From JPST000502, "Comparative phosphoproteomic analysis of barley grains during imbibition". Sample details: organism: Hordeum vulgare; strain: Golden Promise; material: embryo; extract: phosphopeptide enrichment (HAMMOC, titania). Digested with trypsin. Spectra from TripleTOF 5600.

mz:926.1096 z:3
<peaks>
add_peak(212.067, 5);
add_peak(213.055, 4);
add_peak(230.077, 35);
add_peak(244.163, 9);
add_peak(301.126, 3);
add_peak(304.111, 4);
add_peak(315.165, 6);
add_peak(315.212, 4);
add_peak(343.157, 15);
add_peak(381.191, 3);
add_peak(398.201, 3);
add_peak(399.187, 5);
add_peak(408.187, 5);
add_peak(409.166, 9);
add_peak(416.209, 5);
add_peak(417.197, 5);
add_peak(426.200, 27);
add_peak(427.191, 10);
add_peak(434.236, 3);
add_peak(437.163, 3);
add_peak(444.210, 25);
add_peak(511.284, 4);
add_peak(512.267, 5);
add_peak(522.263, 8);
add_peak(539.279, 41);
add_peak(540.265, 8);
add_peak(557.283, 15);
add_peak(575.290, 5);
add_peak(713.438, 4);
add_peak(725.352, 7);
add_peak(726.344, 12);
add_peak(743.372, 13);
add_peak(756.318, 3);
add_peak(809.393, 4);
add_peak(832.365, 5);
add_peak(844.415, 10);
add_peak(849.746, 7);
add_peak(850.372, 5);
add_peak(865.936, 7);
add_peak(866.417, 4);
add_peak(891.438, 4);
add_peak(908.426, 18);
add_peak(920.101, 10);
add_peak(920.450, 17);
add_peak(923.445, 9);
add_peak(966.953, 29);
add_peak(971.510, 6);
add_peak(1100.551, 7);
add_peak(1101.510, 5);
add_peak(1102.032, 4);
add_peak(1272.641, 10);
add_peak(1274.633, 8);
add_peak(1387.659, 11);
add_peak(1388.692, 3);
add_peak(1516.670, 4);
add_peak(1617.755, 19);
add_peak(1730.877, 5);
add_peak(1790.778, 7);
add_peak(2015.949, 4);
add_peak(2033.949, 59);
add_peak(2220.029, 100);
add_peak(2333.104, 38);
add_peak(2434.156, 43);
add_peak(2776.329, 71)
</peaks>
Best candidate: DNLTLWTSDITEDTAEEEIREAPK
ID confidence: almost certain
Modified residues: none | Chemical formula: C118H186N30O47 | Calculated mass: 2775.3087 Da | Precursor mass error: -0.6 ppm | Backbone bonds with an ion: 16 of 23 | Order not shown by the fragments: D1-N2, T11-E12, T14-A15, I19-R20, E21-A22, P23-K24
Ion assignments: 212.067 = b2-H2O, 230.077 = b2, 244.163 = y2, 304.111 = int TSD, 315.165 = a3, 343.157 = b3, 417.197 = int TSDI, 426.200 = b4-H2O, 427.191 = b4-NH3, 444.210 = b4, 539.279 = b5-H2O, 540.265 = b5-NH3, 557.283 = b5, 713.438 = y6, 725.352 = b6-H2O, 726.344 = b6-NH3, 743.372 = b6, 809.393 = y14 2+, 844.415 = b7, 849.746 = y22 3+, 865.936 = y15 2+, 920.101 = precursor-H2O 3+, 920.450 = precursor-NH3 3+, 923.445 = y16 2+, 966.953 = y17 2+, 971.510 = y8, 1100.551 = y9, 1101.510 = y19-H2O 2+, 1272.641 = y11, 1387.659 = y12, 1617.755 = y14, 1730.877 = y15, 2015.949 = y18-H2O, 2033.949 = y18, 2220.029 = y19, 2333.104 = b20, 2434.156 = y21, 2776.329 = precursor